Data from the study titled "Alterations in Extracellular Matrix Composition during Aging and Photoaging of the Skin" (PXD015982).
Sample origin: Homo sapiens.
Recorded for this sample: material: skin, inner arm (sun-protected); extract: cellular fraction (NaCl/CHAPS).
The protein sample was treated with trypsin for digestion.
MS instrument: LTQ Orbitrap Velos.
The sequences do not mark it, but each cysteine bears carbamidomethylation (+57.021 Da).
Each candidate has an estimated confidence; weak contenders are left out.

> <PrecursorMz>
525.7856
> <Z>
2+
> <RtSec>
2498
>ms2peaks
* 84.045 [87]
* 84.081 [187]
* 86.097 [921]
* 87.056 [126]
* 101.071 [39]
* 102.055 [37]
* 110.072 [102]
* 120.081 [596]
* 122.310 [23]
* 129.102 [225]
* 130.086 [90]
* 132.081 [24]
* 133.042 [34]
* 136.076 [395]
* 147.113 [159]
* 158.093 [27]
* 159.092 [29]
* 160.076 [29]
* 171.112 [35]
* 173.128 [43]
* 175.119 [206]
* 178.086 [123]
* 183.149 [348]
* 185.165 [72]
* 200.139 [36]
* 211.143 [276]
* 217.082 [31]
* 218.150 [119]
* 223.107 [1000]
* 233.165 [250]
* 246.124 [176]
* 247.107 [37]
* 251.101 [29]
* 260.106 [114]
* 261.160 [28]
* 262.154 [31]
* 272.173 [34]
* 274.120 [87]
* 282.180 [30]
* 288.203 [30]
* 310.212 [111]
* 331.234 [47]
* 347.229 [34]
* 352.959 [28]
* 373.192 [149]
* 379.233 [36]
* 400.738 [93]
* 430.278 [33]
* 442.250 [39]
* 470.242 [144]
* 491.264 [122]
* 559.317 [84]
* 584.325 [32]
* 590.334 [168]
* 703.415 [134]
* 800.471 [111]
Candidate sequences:
- SYPLVCIAK - 99%
Elemental formula: C48H79N11O13S
Precursor error: -1.2 ppm
Matched intensity: 67%
Bond coverage: 7 of 8
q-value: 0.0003
Protein's organism: Homo sapiens
Ions assigned: 84.081 is imm K-NH3; 86.097 is imm L/I; 129.102 is y1-H2O+; 130.086 is y1-NH3+; 133.042 is imm C(cam); 136.076 is imm Y; 147.113 is y1+; 183.149 is int(PL-CO); 200.139 is y2-H2O+; 211.143 is int(PL); 218.150 is y2+; 223.107 is a2+; 251.101 is b2+; 260.106 is int(VC); 274.120 is int(CI); 310.212 is int(PLV); 331.234 is y3+; 373.192 is int(LVC); 400.738 is y7++; 470.242 is int(PLVC); 491.264 is y4+; 590.334 is y5+; 703.415 is y6+; 800.471 is y7+